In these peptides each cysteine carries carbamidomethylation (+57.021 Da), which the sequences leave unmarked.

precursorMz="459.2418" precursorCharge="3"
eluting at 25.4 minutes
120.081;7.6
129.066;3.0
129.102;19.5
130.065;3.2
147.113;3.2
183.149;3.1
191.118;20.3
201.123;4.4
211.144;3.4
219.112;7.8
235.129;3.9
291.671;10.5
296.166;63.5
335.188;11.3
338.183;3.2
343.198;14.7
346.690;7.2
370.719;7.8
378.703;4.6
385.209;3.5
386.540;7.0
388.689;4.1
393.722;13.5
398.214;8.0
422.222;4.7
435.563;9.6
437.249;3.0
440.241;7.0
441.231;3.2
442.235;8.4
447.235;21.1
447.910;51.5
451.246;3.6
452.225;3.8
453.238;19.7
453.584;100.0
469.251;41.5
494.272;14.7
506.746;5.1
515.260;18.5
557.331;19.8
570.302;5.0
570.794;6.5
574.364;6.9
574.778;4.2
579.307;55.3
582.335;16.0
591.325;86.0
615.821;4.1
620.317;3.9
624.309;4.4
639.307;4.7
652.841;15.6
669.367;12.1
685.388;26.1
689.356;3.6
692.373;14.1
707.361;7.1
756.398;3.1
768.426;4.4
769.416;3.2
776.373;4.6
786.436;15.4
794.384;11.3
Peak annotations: y1 147.113, y3 398.214, y4 469.251, y4²⁺ 235.129, y5 582.335, y5²⁺ 291.671, y6 669.367, y6²⁺ 335.188, y7 756.398, y7²⁺ 378.703, y8²⁺ 422.222, y9²⁺ 515.260, y10²⁺ 579.307, y10³⁺ 386.540, y11²⁺ 652.841, y11³⁺ 435.563, b2 219.112, b5 620.317, b7 794.384, y1-H2O 129.102, y4-NH3 452.225, y9-NH3²⁺ 506.746, y10-H2O²⁺ 570.302, y10-NH3²⁺ 570.794, b7-H2O 776.373, b7-H2O²⁺ 388.689, a2 191.118, p-H2O³⁺ 453.238, immonium F 120.081
Proposed peptide: AFKWSSSLANHK [almost certain]
Mods: none | Molecular formula: C63H94N18O17 | Theoretical neutral mass: 1374.7044 Da | Precursor error: -0.6 ppm | Backbone bonds with an ion: 10 of 11 | Measured neutral mass: 1374.704 Da | Stretches of unproven order: N10-H11
Further peaks fit a co-eluting peptide: KSIEVQTPGVYR (3+, m/z 459.59): y2 338.183, y3 437.249, y4 494.272, b5 557.331, y5 591.325, b6 685.388, y6 692.373, b7 786.436

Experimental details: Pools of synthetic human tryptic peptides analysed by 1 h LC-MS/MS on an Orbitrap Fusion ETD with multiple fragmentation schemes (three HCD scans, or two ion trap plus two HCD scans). Experimental condition: run type: standard. Tandem mass spectra were obtained by HCD. Source: synthetic peptides.